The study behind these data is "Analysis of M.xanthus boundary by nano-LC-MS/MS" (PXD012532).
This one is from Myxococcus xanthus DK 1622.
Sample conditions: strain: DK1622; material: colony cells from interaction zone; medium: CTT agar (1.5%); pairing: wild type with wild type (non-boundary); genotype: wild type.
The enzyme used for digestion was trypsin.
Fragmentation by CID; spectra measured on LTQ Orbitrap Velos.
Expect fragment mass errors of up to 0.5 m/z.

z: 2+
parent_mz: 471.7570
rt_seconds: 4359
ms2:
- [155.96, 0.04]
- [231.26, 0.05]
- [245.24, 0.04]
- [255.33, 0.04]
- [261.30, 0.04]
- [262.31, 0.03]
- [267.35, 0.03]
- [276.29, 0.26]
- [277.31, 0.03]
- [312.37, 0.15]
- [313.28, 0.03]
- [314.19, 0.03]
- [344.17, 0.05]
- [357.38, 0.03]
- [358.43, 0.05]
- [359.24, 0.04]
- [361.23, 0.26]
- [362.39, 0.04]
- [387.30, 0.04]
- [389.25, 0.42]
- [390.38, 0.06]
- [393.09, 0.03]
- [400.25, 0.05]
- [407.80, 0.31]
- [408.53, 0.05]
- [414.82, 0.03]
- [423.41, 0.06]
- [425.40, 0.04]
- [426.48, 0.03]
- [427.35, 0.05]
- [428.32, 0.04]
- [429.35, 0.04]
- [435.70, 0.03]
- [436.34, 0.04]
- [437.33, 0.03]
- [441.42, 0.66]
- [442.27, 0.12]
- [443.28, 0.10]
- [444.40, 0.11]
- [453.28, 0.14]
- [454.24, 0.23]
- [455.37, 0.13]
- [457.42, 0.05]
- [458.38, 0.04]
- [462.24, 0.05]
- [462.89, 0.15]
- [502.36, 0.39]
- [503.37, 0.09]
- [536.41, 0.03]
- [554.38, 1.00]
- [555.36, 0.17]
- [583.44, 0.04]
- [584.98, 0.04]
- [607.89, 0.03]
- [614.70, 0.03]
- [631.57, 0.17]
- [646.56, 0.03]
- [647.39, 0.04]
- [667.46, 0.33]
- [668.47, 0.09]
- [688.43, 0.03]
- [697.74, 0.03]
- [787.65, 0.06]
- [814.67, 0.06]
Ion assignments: y_2+ +VH (255.33), y_3+ +G (312.37), y_4+ +E (441.42), y_5+ +L (554.38), y_6+ +L (667.46), y_7+ +F (814.67), y_7++ (407.80), b_3+ +AGF (276.29), b_4+ +L (389.25), b_5+ +L (502.36), b_6+ +E (631.57), b_7+ +G (688.43), b_8+ +V (787.65), y_4-H2O+ (423.41), y_5-H2O+ (536.41), prec-H2O++ (462.89), b_4+ iso1 (390.38), y_4+ iso1 (442.27), b_5+ iso1 (503.37), y_5+ iso1 (555.36), y_6+ iso1 (668.47)
Peptide call: AGFLLEGVH - very high
Mods: none | Chemical formula: C44H67N11O12 | Precursor mass error: +2.5 ppm | Matched intensity: 66% | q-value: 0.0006 | Protein match: TonB dependent receptor (MXAN_5023, Q1D2E5) | Taxon: Myxococcus xanthus | Order not fixed by the main ion series: A1-G2